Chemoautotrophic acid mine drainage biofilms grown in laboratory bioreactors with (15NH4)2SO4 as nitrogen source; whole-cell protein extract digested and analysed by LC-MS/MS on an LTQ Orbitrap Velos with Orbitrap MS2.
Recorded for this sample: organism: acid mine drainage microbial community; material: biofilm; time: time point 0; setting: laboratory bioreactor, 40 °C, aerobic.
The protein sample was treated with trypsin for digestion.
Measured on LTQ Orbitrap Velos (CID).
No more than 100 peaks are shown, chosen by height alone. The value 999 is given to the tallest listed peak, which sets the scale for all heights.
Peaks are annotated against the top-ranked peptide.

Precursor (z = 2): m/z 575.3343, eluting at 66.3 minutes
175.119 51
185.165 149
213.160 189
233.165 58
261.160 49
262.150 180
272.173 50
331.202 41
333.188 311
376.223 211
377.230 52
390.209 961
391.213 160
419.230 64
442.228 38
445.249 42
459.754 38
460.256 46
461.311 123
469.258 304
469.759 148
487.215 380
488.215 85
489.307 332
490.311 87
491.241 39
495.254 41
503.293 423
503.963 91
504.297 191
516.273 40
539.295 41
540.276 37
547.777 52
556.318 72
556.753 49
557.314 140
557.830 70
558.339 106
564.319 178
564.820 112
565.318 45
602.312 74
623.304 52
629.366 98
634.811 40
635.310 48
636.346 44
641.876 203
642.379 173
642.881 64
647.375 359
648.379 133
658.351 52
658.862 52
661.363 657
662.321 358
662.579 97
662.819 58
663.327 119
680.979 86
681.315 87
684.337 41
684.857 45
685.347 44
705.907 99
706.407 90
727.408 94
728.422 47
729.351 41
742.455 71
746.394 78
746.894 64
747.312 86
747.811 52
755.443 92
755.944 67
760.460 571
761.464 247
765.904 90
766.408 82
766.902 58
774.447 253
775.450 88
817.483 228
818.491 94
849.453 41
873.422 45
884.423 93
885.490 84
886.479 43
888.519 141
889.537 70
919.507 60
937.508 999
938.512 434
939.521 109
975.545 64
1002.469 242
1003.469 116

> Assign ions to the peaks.
937.508 y9, 390.209 y4, 661.363 y7, 760.460 b7, 938.512 y9+i, 503.293 y5, 647.375 b6, 489.307 b4, 333.188 y3, 469.258 y9²⁺, 774.447 y8, 761.464 b7+i, 817.483 b8, 376.223 b3, 504.297 y5+i, 213.160 b2, 262.150 y2, 391.213 y4+i, 185.165 a2, 469.759 y9²⁺+i, 888.519 b9, 648.379 b6+i, 461.311 a4, 939.521 y9+2i, 629.366 b6-H2O, 818.491 b8+i, 775.450 y8+i, 490.311 b4+i, 556.318 y6-H2O, 742.455 b7-H2O, 975.545 b10, 919.507 y9-H2O, 377.230 b3+i, 175.119 y1, 460.256 y9-H2O²⁺

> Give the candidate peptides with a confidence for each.
IVYLSAIGASR [confident]

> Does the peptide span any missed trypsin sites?
None present.

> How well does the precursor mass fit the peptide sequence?
The error is -1.1 ppm, given a calculated m/z of 575.3350.

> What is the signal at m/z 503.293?
The peak at m/z 503.293 comes from y5, that is, the last 5 residues (IGASR), charge 1+.

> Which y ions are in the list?
y1, y2, y3, y4, y5, y7, y8 and y9.